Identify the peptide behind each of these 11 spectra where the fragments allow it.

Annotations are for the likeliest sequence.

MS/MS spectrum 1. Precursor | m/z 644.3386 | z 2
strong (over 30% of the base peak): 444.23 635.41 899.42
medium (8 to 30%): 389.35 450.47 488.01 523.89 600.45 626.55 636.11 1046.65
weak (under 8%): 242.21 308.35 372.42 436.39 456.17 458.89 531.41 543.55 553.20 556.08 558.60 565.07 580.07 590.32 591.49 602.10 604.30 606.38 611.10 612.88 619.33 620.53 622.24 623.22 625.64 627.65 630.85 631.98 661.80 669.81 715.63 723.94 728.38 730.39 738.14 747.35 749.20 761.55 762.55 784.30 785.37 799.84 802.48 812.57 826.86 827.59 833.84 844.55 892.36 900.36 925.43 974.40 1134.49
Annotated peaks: 444.23 -> y4, 543.55 -> y5, 600.45 -> y6, 802.48 -> y8, 899.42 -> y9, 450.47 -> y9^2, 1046.65 -> y10, 523.89 -> y10^2, 242.21 -> b2, 389.35 -> b3, 844.55 -> b8, 372.42 -> b3-NH3, 728.38 -> b7-NH3, 635.41 -> parent-H2O^2, 900.36 -> y9 isotope
Possible sequences:
#1 QLFPSDGVPTAR (98%)
Mods: none
Precursor error: +0.6 ppm
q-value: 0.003

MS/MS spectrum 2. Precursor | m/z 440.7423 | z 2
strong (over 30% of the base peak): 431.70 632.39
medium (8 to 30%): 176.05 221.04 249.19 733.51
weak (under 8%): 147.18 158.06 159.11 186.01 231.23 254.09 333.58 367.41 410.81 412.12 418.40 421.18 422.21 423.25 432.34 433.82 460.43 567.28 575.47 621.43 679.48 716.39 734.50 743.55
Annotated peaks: 147.18 -> y1, 460.43 -> y4, 632.39 -> y6, 733.51 -> y7, 249.19 -> b2, 421.18 -> b4, 431.70 -> parent-H2O^2
Possible sequences:
#1 FTGDSLIK (95%)
Mods: none
Precursor error: -0.2 ppm
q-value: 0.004

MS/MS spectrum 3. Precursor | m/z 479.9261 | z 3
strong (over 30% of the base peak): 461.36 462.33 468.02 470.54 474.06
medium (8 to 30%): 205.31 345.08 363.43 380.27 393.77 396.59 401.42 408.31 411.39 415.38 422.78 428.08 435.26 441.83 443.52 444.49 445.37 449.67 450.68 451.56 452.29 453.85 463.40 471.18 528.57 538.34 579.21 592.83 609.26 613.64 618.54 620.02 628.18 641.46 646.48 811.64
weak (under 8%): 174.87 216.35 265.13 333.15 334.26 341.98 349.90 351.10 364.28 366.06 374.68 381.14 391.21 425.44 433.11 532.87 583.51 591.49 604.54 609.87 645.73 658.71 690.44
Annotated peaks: no assignments
Possible sequences: unknown

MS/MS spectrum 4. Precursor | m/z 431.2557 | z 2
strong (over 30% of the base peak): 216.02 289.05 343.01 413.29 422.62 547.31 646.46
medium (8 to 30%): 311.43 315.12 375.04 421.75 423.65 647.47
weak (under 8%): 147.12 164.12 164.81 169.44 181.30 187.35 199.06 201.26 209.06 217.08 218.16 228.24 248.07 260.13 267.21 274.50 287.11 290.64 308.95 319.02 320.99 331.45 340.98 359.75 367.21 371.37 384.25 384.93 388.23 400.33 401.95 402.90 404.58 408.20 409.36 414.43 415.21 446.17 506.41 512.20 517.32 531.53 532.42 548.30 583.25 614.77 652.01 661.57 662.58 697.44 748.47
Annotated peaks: 147.12 -> y1, 547.31 -> y5, 646.46 -> y6, 216.02 -> b2, 315.12 -> b3, 199.06 -> b2-NH3, 697.44 -> b7-H2O, 287.11 -> a3, 422.62 -> parent-H2O^2, 548.30 -> y5 isotope, 647.47 -> y6 isotope
Possible sequences:
#1 SQVISLSK (55%)
#2 SKVTAVEK (5%)
More than one peptide fits the precursor and some of the fragments.

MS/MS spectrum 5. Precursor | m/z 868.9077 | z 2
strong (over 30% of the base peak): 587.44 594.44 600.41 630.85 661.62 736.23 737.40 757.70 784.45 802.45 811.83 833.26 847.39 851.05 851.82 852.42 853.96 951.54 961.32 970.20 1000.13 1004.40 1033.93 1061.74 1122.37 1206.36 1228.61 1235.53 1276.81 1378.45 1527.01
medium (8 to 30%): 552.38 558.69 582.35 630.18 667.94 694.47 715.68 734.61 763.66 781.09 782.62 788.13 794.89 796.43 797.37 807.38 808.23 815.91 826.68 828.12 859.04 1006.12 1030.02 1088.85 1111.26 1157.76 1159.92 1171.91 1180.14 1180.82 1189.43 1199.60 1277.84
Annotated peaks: no assignments
Possible sequences: unknown

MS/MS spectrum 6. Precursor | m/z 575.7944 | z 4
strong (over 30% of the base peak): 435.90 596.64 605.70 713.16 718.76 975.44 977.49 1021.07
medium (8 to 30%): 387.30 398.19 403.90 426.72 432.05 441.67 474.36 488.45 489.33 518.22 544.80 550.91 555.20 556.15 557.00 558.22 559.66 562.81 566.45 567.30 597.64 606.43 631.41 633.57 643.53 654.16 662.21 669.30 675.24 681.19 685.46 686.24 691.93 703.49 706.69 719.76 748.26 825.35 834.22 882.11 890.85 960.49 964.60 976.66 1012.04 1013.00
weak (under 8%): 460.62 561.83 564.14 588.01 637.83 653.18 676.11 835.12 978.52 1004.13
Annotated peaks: no assignments
Possible sequences: not identified

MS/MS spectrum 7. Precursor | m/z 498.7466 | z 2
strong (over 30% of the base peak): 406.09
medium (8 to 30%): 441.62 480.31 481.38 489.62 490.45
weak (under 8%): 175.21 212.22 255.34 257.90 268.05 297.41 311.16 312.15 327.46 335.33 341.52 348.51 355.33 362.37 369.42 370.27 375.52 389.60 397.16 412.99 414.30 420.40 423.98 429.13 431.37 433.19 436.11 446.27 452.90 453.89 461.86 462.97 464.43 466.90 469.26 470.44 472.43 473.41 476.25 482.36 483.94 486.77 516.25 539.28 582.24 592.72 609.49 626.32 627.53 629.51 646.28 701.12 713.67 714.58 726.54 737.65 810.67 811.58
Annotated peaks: 369.42 -> y3, 713.67 -> y7, 810.67 -> y8, 406.09 -> y8^2, 441.62 -> y9^2, 464.43 -> y4-H2O, 489.62 -> parent-H2O^2, 370.27 -> y3 isotope
Possible sequences:
#1 DAPSSGLGHR (99%)
Mods: none
Precursor error: +0.2 ppm
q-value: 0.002

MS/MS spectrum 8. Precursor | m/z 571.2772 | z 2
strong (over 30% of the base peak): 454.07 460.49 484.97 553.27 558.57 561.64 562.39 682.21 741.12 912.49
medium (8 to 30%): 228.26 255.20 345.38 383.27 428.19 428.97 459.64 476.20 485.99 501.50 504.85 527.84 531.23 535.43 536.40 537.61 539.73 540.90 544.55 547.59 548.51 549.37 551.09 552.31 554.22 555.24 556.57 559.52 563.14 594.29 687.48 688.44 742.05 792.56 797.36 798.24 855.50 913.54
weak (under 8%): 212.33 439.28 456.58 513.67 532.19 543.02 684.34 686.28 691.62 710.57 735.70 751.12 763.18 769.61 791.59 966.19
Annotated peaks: no assignments
Possible sequences: unidentified

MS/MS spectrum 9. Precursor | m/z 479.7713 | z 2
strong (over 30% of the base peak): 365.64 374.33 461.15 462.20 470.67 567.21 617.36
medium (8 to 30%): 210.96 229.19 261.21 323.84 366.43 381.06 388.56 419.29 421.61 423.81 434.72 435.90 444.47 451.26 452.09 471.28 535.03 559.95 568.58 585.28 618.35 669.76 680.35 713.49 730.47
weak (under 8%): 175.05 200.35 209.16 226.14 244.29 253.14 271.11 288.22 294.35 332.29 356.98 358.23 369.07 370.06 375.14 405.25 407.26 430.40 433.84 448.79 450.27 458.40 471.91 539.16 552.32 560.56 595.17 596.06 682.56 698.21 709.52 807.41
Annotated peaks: 261.21 -> y2, 374.33 -> y3, 617.36 -> y5, 730.47 -> y6, 365.64 -> y6^2, 229.19 -> b2, 585.28 -> b5, 680.35 -> b6-H2O, 470.67 -> parent-H2O^2, 375.14 -> y3 isotope, 618.35 -> y5 isotope
Possible sequences:
#1 EVLGWINK (85%)
Mods: none
Precursor error: -0.3 ppm
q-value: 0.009

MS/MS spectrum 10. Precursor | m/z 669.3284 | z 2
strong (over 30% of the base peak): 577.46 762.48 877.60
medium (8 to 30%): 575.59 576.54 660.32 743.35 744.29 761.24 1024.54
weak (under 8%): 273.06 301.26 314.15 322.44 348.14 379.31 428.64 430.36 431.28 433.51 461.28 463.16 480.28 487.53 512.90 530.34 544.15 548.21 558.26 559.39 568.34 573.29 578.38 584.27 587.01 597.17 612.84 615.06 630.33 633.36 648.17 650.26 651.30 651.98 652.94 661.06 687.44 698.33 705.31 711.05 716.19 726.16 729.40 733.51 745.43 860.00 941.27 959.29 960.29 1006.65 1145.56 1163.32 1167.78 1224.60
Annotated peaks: no assignments
Possible sequences: unassigned

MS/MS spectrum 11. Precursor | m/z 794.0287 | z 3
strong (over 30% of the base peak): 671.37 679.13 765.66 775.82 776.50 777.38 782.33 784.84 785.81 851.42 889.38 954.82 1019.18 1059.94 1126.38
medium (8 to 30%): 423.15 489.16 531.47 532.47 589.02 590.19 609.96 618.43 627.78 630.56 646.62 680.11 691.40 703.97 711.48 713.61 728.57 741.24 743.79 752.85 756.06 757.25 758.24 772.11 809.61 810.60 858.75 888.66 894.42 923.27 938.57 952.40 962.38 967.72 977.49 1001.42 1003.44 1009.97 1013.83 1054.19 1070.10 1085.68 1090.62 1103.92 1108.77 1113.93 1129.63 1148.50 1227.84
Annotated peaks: 489.16 -> y4, 691.40 -> y6, 851.42 -> y7, 938.57 -> y8, 1126.38 -> y10, 1019.18 -> y18^2, 627.78 -> b11^2, 671.37 -> b12^2, 765.66 -> b14^2, 1003.44 -> b18^2, 1059.94 -> b19^2, 423.15 -> b4-H2O, 889.38 -> b16^2 or b8-H2O
Possible sequences:
#1 DEVPLSHESFISTSC(cam)SDNLSR (98%)
Mods: carbamidomethylation on C15
Precursor error: -0.3 ppm
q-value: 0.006

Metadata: Organism: Verticillium longisporum. Experimental condition: strain: Vl43; material: culture supernatant (exoproteome); medium: simulated xylem medium; time: 4 days in test medium after 4 days pre-culture. Digestion: trypsin. Fragmentation was carried out by CID, with LTQ Orbitrap Velos as the instrument. Fragment masses are of low resolution, good to about 0.5 m/z.